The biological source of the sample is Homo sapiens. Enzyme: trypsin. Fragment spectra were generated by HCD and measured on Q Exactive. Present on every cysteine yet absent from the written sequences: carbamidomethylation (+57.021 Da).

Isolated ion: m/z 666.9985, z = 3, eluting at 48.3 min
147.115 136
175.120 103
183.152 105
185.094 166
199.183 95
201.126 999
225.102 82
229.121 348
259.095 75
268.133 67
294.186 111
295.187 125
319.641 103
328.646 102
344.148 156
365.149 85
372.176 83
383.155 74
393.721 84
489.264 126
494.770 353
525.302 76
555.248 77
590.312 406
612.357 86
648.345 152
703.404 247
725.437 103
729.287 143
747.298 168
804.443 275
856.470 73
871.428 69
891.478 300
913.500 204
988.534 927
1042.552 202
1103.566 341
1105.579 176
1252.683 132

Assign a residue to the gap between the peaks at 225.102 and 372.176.
Peak-to-peak difference 147.074; matches phenylalanine (F), residue mass 147.068.

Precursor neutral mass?
The value is 1997.974 Da, the product of (m/z − 1.00728) and 3.

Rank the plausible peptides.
{"HSFNCTPIEGMLSHQLK": "firm, 99%"}

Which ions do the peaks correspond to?
147.115 is y1, 225.102 is b2, 365.149 is b6-H2O++, 372.176 is b3, 612.357 is y5, 725.437 is y6, 729.287 is b6-H2O, 747.298 is b6, 856.470 is y7, 913.500 is y8, 1042.552 is y9, 1252.683 is y11